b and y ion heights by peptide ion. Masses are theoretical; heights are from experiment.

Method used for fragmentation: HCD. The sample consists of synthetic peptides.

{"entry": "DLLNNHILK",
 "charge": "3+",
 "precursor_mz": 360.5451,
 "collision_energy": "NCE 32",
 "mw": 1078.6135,
 "peak_list": [[147.113, 1000, "y1"], [229.118, 347, "b2"], [255.674, 89, "y4²⁺"], [260.197, 462, "y2"], [312.695, 76, "y5²⁺"], [369.716, 358, "y6²⁺"], [373.281, 188, "y3"], [426.259, 234, "y7²⁺"], [510.340, 307, "y4"], [624.383, 337, "y5"], [738.426, 485, "y6"]]}

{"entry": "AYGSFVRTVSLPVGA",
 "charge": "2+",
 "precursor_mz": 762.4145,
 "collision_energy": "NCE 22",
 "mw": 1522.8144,
 "peak_list": [[147.076, 14, "y2"], [235.108, 26, "b2"], [246.145, 11, "y3"], [292.129, 13, "b3"], [343.198, 1000, "y4"], [379.161, 11, "b4"], [456.282, 70, "y5"], [526.230, 7, "b5"], [534.777, 19, "b10²⁺"], [543.314, 40, "y6"], [591.319, 55, "b11²⁺"], [625.298, 15, "b6"], [639.846, 173, "b12²⁺"], [642.382, 8, "y7"], [645.364, 11, "y13²⁺"], [689.380, 115, "b13²⁺"], [717.891, 68, "b14²⁺"], [726.896, 6, "y14²⁺"], [743.430, 7, "y8"], [781.399, 12, "b7"], [882.447, 13, "b8"], [899.531, 30, "y9"], [981.515, 90, "b9"], [998.599, 21, "y10"], [1068.547, 65, "b10"], [1145.668, 12, "y11"], [1181.631, 704, "b11"], [1232.700, 5, "y12"], [1289.721, 23, "y13"], [1377.753, 14, "b13"]]}

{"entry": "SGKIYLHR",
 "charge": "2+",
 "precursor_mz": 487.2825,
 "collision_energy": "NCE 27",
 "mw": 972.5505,
 "peak_list": [[175.119, 252, "y1"], [273.156, 224, "b3"], [312.178, 185, "y2"], [386.240, 395, "b4"], [415.256, 348, "y6²⁺"], [425.262, 180, "y3"], [443.767, 222, "y7²⁺"], [549.303, 76, "b5"], [588.325, 1000, "y4"], [662.387, 54, "b6"], [701.409, 787, "y5"], [799.446, 77, "b7"], [829.504, 53, "y6"]]}

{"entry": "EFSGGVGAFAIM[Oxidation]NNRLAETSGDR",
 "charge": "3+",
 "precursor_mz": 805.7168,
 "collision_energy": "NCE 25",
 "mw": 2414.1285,
 "peak_list": [[175.119, 74, "y1"], [277.118, 170, "b2"], [364.150, 39, "b3"], [478.193, 48, "b5"], [535.247, 36, "y5"], [559.781, 20, "y10²⁺"], [577.262, 88, "b6"], [664.290, 25, "y6"], [690.320, 70, "y12²⁺"], [705.320, 28, "b8"], [746.862, 114, "y13²⁺"], [782.381, 231, "y14²⁺"], [855.915, 262, "y15²⁺"], [891.434, 129, "y16²⁺"], [919.944, 1000, "y17²⁺"], [969.479, 123, "y18²⁺"], [997.989, 101, "y19²⁺"], [1026.500, 146, "y20²⁺"], [1070.016, 243, "y21²⁺"]]}

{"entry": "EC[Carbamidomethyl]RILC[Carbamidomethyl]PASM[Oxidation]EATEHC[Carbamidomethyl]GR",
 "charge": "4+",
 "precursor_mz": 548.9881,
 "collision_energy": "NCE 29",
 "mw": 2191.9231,
 "peak_list": [[175.119, 20, "y1"], [232.140, 26, "y2"], [265.119, 26, "y4²⁺"], [280.136, 17, "b4²⁺"], [290.081, 10, "b2"], [329.640, 8, "y5²⁺"], [336.679, 30, "b5²⁺"], [380.164, 10, "y6²⁺"], [392.171, 58, "y3"], [398.494, 19, "y10³⁺"], [415.682, 33, "y7²⁺"], [416.694, 95, "b6²⁺"], [446.182, 25, "b3"], [454.524, 341, "y12³⁺"], [465.220, 32, "b7²⁺"], [480.204, 40, "y8²⁺"], [500.739, 28, "b8²⁺"], [507.867, 54, "y13³⁺"], [529.230, 99, "y4"], [544.255, 22, "b9²⁺"], [553.721, 88, "y9²⁺"], [559.266, 62, "b4"], [597.237, 388, "y10²⁺"], [601.260, 25, "b15³⁺"], [632.756, 152, "y11²⁺"], [635.291, 27, "y16³⁺"], [658.273, 53, "y5"], [672.350, 135, "b5"], [681.282, 1000, "y12²⁺"], [682.294, 253, "b11²⁺"], [688.634, 18, "y17³⁺"], [759.320, 72, "y6"], [761.298, 75, "y13²⁺"], [830.357, 61, "y7"], [832.380, 148, "b6"], [929.433, 9, "b7"], [959.400, 53, "y8"], [1000.470, 13, "b8"], [1106.435, 10, "y9"], [1193.467, 16, "y10"]]}

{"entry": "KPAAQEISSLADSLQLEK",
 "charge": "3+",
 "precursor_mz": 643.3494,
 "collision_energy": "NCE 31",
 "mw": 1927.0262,
 "peak_list": [[147.113, 389, "y1"], [226.155, 61, "b2"], [276.155, 91, "y2"], [389.239, 221, "y3"], [413.227, 127, "b8²⁺"], [496.288, 98, "b5"], [513.285, 53, "b10²⁺"], [517.298, 134, "y4"], [625.330, 853, "b6"], [630.382, 93, "y5"], [717.414, 273, "y6"], [738.414, 255, "b7"], [816.428, 109, "y15²⁺"], [825.446, 131, "b8"], [826.946, 201, "b16²⁺"], [832.441, 804, "y7"], [851.947, 135, "y16²⁺"], [903.478, 1000, "y8"], [912.479, 403, "b9"], [1025.563, 130, "b10"], [1103.594, 141, "y10"], [1190.626, 148, "y11"]]}

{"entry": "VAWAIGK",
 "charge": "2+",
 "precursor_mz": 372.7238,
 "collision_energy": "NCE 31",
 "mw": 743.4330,
 "peak_list": [[147.113, 348, "y1"], [171.113, 547, "b2"], [204.134, 958, "y2"], [317.218, 896, "y3"], [388.255, 733, "y4"], [428.229, 90, "b4"], [574.335, 1000, "y5"], [645.372, 798, "y6"]]}